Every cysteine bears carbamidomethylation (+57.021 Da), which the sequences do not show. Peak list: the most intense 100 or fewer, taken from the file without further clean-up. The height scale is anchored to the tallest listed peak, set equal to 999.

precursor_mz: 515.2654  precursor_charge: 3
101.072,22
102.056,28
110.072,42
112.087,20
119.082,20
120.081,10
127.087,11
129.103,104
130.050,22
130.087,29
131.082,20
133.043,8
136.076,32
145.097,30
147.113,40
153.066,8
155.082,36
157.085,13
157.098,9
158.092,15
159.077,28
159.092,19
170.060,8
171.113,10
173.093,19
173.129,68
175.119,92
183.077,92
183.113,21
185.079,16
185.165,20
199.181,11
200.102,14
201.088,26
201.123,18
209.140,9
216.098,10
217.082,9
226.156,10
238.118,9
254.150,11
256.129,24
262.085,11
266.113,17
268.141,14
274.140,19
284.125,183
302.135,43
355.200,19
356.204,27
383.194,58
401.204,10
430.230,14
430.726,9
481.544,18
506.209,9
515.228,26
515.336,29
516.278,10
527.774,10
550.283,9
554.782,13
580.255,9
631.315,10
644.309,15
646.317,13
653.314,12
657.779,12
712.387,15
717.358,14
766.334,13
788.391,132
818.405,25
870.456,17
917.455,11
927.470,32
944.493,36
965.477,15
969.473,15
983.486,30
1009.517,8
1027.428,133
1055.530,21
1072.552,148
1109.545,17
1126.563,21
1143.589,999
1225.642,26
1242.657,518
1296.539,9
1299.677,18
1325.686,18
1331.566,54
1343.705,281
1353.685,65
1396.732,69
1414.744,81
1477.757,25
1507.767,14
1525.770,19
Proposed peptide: (ac)-SATVAQRPSTAQER
Estimated confidence: almost certain
Mods: acetylation on the N-terminus
Mass error: -0.4 ppm
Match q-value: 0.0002
Source protein: Flagellum targeting protein kharon1 (Tb10.6k15.1500, Q38A80)
Location: 2-15
Residues whose order the peaks leave open: P8-E13
Peak labels: {"175.119": "y1", "788.391": "y7", "944.493": "y8", "1072.552": "y9", "1143.589": "y10", "1242.657": "y11", "1343.705": "y12", "1414.744": "y13", "130.050": "b1", "201.088": "b2", "302.135": "b3", "401.204": "b4", "158.092": "y1-NH3", "927.470": "y8-NH3", "1055.530": "y9-NH3", "527.774": "y9-H2O++", "1126.563": "y10-NH3", "1325.686": "y12-H2O", "1396.732": "y13-H2O", "183.077": "b2-H2O", "284.125": "b3-H2O", "383.194": "b4-H2O", "102.056": "a1", "173.093": "a2", "274.140": "a3", "171.113": "internal-VA", "173.129": "internal-TV-CO", "183.113": "internal-TV-H2O", "200.102": "internal-AQ", "201.123": "internal-TV", "356.204": "internal-AQR", "101.072": "Imm-Q", "112.087": "Imm-R-NH3"}

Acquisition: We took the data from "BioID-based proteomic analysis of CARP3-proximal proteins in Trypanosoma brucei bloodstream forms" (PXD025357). Sample organism: Trypanosoma brucei. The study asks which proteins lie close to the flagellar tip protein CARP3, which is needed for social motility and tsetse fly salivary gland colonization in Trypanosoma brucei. Experimental condition: material: cells; time: bloodstream form. The peptides result from digestion with trypsin. For these measurements the instrument was Q Exactive. Processing: isotope clusters collapsed and converted to charge 1; other peaks left as measured.